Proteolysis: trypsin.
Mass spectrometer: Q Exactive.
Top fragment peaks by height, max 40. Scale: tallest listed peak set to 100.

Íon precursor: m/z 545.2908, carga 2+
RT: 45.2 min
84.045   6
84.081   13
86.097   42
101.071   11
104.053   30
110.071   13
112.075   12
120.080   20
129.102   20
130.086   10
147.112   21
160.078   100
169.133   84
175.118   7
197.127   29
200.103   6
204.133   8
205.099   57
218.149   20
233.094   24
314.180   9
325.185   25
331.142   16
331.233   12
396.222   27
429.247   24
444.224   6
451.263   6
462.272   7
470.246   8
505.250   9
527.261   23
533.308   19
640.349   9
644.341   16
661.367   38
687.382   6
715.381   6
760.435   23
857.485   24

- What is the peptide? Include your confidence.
  MTPVQAMIAK
Certainty: 0.99

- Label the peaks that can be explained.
  169.133 int. PV-CO, 205.099 a2, 86.097 imm. L/I, 661.367 y6, 104.053 imm. M, 197.127 int. PV, 396.222 int. PVQA, 325.185 int. PVQ, 857.485 y8, 233.094 b2, 429.247 y8^2+, 760.435 y7, 527.261 int. PVQAM, 147.112 y1, 218.149 y2, 129.102 y1-H2O, 533.308 y5, 644.341 y6-NH3, 331.142 int. QAM, 84.081 imm. K-NH3, 331.233 y3, 101.071 imm. Q, 130.086 y1-NH3, 640.349 int. PVQAMI, 462.272 y4, 200.103 int. QA, 444.224 int. QAMI, 84.045 imm. Q-NH3

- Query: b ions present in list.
  b2.

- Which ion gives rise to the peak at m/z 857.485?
  The ion at m/z 857.485 is y8, corresponding to the last 8 residues (PVQAMIAK), charge 1+.

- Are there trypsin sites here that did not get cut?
  Missed sites: 0.